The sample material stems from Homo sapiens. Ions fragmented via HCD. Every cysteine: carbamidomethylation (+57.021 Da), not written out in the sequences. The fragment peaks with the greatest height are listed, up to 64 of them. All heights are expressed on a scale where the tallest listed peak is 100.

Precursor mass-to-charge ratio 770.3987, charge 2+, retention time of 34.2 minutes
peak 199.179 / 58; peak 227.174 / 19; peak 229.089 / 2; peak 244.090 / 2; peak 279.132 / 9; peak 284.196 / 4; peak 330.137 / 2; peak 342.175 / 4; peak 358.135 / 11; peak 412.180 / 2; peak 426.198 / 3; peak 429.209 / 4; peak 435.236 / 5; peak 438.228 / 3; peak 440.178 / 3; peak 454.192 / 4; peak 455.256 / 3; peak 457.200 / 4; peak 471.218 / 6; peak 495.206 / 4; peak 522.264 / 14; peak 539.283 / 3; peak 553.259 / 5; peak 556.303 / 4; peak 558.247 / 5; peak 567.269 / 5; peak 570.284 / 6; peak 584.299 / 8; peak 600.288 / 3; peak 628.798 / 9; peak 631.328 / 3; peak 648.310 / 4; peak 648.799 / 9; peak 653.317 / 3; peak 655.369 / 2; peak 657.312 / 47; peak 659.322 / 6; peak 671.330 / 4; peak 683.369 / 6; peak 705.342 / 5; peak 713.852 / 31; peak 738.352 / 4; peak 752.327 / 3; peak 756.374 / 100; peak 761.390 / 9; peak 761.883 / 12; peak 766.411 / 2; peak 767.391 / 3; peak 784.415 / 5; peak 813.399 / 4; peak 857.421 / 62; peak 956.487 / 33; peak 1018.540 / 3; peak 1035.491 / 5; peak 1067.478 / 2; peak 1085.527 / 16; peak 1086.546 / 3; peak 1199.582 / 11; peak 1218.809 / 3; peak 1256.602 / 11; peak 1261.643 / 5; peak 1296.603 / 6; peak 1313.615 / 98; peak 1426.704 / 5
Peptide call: IIGGNEVTPHSRPY
Conf.: high
PTMs: none
Molecular formula: C68H106N20O21
Theoretical neutral mass: 1538.7841 Da
Error: -0.8 ppm
Explained intensity: 90%
Cleavages seen: 12 of 13
Protein: Granzyme A (GZMA, P12544)
Observed mass: 1538.783 Da
Order not shown by the fragments: P13-Y14
Assignments: 199.179 = a2, 227.174 = b2, 244.090 = int. NE, 279.132 = y2, 284.196 = b3, 342.175 = int. IGGN, 358.135 = int. GGNE, 429.209 = y7^2+, 435.236 = y3, 438.228 = b5-NH3, 455.256 = b5, 522.264 = y4, 556.303 = a6, 567.269 = b6-NH3, 584.299 = b6, 600.288 = y10^2+, 628.798 = y11^2+, 631.328 = b12^2+, 648.310 = y12-H2O^2+, 648.799 = y12-NH3^2+, 655.369 = a7, 657.312 = y12^2+, 659.322 = y5, 683.369 = b7, 705.342 = y13-NH3^2+, 713.852 = y13^2+, 738.352 = y6-H2O, 756.374 = y6, 761.390 = precursor-H2O^2+, 761.883 = precursor-NH3^2+, 766.411 = b8-H2O, 767.391 = b8-NH3, 784.415 = b8, 857.421 = y7, 956.487 = y8, 1018.540 = b10, 1085.527 = y9, 1199.582 = y10, 1256.602 = y11, 1261.643 = b12, 1296.603 = y12-NH3, 1313.615 = y12, 1426.704 = y13